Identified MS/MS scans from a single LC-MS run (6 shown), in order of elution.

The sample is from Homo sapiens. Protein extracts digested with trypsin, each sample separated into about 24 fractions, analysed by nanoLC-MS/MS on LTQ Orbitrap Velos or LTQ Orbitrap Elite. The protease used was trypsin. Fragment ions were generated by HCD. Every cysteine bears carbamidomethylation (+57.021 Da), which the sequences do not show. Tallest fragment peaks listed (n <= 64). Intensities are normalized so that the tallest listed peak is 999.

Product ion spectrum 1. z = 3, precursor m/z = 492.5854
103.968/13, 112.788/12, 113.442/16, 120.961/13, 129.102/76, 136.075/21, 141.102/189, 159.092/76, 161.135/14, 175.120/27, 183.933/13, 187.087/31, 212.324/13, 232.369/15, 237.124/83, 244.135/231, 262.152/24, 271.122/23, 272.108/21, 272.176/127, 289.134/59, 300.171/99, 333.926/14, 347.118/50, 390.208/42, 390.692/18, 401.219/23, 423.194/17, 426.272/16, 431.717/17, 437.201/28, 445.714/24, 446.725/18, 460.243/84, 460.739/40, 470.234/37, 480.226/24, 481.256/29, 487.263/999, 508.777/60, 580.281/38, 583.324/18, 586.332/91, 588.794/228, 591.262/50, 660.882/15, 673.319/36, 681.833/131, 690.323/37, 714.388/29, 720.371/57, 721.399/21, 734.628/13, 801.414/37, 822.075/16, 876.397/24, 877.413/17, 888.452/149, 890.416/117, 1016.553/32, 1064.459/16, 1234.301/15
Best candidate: LWCKSSQVPQSR
Assignment confidence: 0.99
Molecular formula: C63H102N20O19S; Calculated monoisotopic mass: 1474.7351 Da; Explained intensity: 71%; Cleavages seen: 11 of 11; Measured neutral mass: 1474.734 Da; Order not fixed by the main ion series: none
What each peak is: {"175.120": "y(1)", "262.152": "y(2)", "390.208": "y(3)", "487.263": "y(4)", "244.135": "y(4)++", "586.332": "y(5)", "714.388": "y(6)", "801.414": "y(7)", "401.219": "y(7)++", "888.452": "y(8)", "1016.553": "y(9)", "508.777": "y(9)++", "588.794": "y(10)++", "681.833": "y(11)++", "300.171": "b(2)", "890.416": "b(7)", "445.714": "b(7)++", "470.234": "y(4)-NH3", "580.281": "y(10)-NH3++", "673.319": "y(11)-NH3++", "437.201": "b(7)-NH3++", "272.176": "a(2)", "289.134": "int. CK", "347.118": "int. WC", "159.092": "W immonium"}

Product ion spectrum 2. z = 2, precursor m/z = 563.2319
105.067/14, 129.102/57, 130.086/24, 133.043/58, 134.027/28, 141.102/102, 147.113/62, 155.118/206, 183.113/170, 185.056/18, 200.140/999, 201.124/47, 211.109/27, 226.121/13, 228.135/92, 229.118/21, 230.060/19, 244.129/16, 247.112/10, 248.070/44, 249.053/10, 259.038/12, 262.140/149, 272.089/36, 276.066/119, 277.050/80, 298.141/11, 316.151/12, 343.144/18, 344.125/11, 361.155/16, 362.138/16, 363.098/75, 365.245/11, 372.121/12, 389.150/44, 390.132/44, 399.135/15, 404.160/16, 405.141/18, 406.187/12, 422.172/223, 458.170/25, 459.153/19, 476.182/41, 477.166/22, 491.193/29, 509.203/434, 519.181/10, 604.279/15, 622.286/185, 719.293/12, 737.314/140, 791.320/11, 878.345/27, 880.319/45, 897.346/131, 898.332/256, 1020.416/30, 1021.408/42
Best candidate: N(+0.98)ICDISCDK
Assignment confidence: 0.99
Molecular formula: C43H72N12O19S2; Calculated monoisotopic mass: 1124.4478 Da; Explained intensity: 43%; Cleavages seen: 7 of 8; Measured neutral mass: 1124.449 Da; Order not fixed by the main ion series: N1-I2
What each peak is: {"147.113": "y(1)", "262.140": "y(2)", "422.172": "y(3)", "509.203": "y(4)", "622.286": "y(5)", "737.314": "y(6)", "897.346": "y(7)", "229.118": "b(2)", "389.150": "b(3)", "129.102": "y(1)-H2O", "130.086": "y(1)-NH3", "244.129": "y(2)-H2O", "404.160": "y(3)-H2O", "405.141": "y(3)-NH3", "491.193": "y(4)-H2O", "604.279": "y(5)-H2O", "880.319": "y(7)-NH3", "211.109": "b(2)-H2O", "372.121": "b(3)-NH3", "201.124": "a(2)", "361.155": "a(3)", "298.141": "int. DIS-H2O", "316.151": "int. DIS", "363.098": "int. SCD", "476.182": "int. CDIS", "133.043": "C(cam) immonium"}

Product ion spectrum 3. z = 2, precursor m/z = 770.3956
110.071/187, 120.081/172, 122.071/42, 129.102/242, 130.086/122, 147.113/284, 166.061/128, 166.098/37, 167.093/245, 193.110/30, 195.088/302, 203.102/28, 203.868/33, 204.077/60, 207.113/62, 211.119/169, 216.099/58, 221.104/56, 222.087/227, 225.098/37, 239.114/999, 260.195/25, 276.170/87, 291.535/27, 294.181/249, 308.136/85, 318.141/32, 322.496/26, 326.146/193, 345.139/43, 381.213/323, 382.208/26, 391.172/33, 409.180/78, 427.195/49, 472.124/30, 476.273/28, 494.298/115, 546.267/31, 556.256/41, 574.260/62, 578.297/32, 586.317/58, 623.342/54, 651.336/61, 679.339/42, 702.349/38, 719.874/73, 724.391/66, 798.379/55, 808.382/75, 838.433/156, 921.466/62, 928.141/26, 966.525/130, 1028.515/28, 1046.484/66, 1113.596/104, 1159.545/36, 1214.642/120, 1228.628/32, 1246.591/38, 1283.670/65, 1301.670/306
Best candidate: THSTFKNTEISFK
Assignment confidence: 0.99
Molecular formula: C69H106N18O22; Calculated monoisotopic mass: 1538.7729 Da; Explained intensity: 73%; Cleavages seen: 12 of 12; Measured neutral mass: 1538.777 Da; Order not fixed by the main ion series: none
What each peak is: {"147.113": "y(1)", "294.181": "y(2)", "381.213": "y(3)", "494.298": "y(4)", "623.342": "y(5)", "724.391": "y(6)", "838.433": "y(7)", "966.525": "y(8)", "1113.596": "y(9)", "1214.642": "y(10)", "1301.670": "y(11)", "651.336": "y(11)++", "719.874": "y(12)++", "239.114": "b(2)", "326.146": "b(3)", "427.195": "b(4)", "574.260": "b(5)", "702.349": "b(6)", "1046.484": "b(9)", "1246.591": "b(11)", "129.102": "y(1)-H2O", "130.086": "y(1)-NH3", "276.170": "y(2)-H2O", "1283.670": "y(11)-H2O", "221.104": "b(2)-H2O", "308.136": "b(3)-H2O", "409.180": "b(4)-H2O", "556.256": "b(5)-H2O", "798.379": "b(7)-H2O", "211.119": "a(2)", "546.267": "a(5)", "216.099": "int. NT", "225.098": "int. HS", "345.139": "int. NTE", "110.071": "H immonium", "120.081": "F immonium"}

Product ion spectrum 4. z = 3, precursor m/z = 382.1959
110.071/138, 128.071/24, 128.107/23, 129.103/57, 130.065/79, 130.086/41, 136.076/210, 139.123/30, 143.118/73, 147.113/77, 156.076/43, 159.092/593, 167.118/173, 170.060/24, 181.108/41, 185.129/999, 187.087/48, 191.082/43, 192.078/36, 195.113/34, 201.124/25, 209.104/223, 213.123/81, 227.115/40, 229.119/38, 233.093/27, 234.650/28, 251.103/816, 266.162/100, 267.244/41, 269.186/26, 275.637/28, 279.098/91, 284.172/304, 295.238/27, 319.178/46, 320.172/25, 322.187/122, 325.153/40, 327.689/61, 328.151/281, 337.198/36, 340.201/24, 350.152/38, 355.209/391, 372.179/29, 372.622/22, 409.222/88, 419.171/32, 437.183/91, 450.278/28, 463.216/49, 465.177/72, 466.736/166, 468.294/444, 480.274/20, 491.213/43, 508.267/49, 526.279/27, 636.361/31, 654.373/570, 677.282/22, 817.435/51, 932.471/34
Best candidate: (+42.01)-GIDYWLAHK
Assignment confidence: 0.99
Molecular formula: C55H77N13O14; Calculated monoisotopic mass: 1143.5713 Da; Explained intensity: 85%; Cleavages seen: 7 of 8; Measured neutral mass: 1143.566 Da; Order not fixed by the main ion series: G1-I2
What each peak is: {"147.113": "y(1)", "284.172": "y(2)", "355.209": "y(3)", "468.294": "y(4)", "234.650": "y(4)++", "654.373": "y(5)", "327.689": "y(5)++", "817.435": "y(6)", "409.222": "y(6)++", "932.471": "y(7)", "466.736": "y(7)++", "213.123": "b(2)", "328.151": "b(3)", "491.213": "b(4)", "129.103": "y(1)-H2O", "130.086": "y(1)-NH3", "266.162": "y(2)-H2O", "337.198": "y(3)-H2O", "319.178": "y(5)-NH3++", "195.113": "b(2)-H2O", "185.129": "a(2)", "463.216": "a(4)", "181.108": "int. AH-CO", "201.124": "int. ID-CO", "209.104": "int. AH", "229.119": "int. ID", "251.103": "int. DY-CO", "279.098": "int. DY", "322.187": "int. LAH", "350.152": "int. YW", "465.177": "int. DYW", "508.267": "int. WLAH", "110.071": "H immonium", "136.076": "Y immonium", "159.092": "W immonium"}

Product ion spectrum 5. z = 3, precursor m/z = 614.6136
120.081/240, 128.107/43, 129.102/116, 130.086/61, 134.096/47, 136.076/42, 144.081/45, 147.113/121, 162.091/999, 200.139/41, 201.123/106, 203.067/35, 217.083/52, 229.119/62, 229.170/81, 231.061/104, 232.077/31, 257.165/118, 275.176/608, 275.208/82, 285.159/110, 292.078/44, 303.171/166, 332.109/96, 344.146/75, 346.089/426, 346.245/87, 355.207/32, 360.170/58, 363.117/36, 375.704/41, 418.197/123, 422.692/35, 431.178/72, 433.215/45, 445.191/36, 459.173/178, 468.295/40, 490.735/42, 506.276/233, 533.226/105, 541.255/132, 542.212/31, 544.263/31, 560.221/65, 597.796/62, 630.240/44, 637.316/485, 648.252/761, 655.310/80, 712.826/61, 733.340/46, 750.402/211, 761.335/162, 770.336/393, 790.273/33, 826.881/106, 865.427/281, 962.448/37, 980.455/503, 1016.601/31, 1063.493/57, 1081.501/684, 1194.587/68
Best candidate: (+42.01)-FLDDDITDDIMCAKK
Assignment confidence: 0.99
Molecular formula: C78H124N18O29S2; Calculated monoisotopic mass: 1840.8223 Da; Explained intensity: 92%; Cleavages seen: 14 of 14; Measured neutral mass: 1840.819 Da; Order not fixed by the main ion series: none
What each peak is: {"147.113": "y(1)", "275.208": "y(2)", "346.245": "y(3)", "506.276": "y(4)", "637.316": "y(5)", "750.402": "y(6)", "375.704": "y(6)++", "865.427": "y(7)", "433.215": "y(7)++", "980.455": "y(8)", "490.735": "y(8)++", "1081.501": "y(9)", "541.255": "y(9)++", "1194.587": "y(10)", "597.796": "y(10)++", "655.310": "y(11)++", "712.826": "y(12)++", "770.336": "y(13)++", "826.881": "y(14)++", "303.171": "b(2)", "418.197": "b(3)", "533.226": "b(4)", "648.252": "b(5)", "761.335": "b(6)", "129.102": "y(1)-H2O", "130.086": "y(1)-NH3", "962.448": "y(8)-H2O", "1063.493": "y(9)-H2O", "285.159": "b(2)-H2O", "630.240": "b(5)-H2O", "162.091": "a(1)", "275.176": "a(2)", "733.340": "a(6)", "200.139": "int. AK", "201.123": "int. LD-CO", "203.067": "int. DD-CO", "217.083": "int. TD", "229.119": "int. LD", "231.061": "int. DD", "232.077": "int. CA", "292.078": "int. MC", "332.109": "int. TDD", "344.146": "int. LDD", "346.089": "int. DDD", "360.170": "int. CAK", "363.117": "int. MCA", "445.191": "int. DDIT", "459.173": "int. LDDD", "120.081": "F immonium"}

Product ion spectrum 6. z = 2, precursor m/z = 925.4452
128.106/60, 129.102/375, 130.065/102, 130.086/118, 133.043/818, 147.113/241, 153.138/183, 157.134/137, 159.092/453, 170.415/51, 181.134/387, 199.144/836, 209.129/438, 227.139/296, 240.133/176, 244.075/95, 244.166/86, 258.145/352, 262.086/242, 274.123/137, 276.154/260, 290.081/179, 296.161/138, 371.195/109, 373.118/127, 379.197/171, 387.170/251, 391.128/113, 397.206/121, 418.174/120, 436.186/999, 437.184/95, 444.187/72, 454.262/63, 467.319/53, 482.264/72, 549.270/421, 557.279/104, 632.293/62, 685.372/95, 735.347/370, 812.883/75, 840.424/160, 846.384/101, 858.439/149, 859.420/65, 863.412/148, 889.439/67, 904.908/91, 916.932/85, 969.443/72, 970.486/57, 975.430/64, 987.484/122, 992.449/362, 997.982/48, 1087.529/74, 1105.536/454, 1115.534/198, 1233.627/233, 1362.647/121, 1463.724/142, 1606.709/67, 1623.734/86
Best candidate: (+42.01)-ALCTEKLEQWLCEK
Assignment confidence: 0.99
Molecular formula: C80H128N20O26S2; Calculated monoisotopic mass: 1848.8750 Da; Explained intensity: 78%; Cleavages seen: 11 of 13; Measured neutral mass: 1848.876 Da; Order not fixed by the main ion series: A1-L2, T4-E5
What each peak is: {"147.113": "y(1)", "276.154": "y(2)", "436.186": "y(3)", "549.270": "y(4)", "735.347": "y(5)", "863.412": "y(6)", "992.449": "y(7)", "1105.536": "y(8)", "1233.627": "y(9)", "1463.724": "y(11)", "227.139": "b(2)", "387.170": "b(3)", "858.439": "b(7)", "987.484": "b(8)", "1115.534": "b(9)", "129.102": "y(1)-H2O", "130.086": "y(1)-NH3", "258.145": "y(2)-H2O", "418.174": "y(3)-H2O", "846.384": "y(6)-NH3", "975.430": "y(7)-NH3", "1087.529": "y(8)-H2O", "1606.709": "y(12)-NH3", "209.129": "b(2)-H2O", "840.424": "b(7)-H2O", "199.144": "a(2)", "916.932": "p-NH3++", "244.075": "int. CT-H2O", "262.086": "int. CT", "274.123": "int. LC", "290.081": "int. CE", "371.195": "int. LEQ", "373.118": "int. CTE-H2O", "391.128": "int. CTE", "444.187": "int. EQW", "133.043": "C(cam) immonium", "159.092": "W immonium"}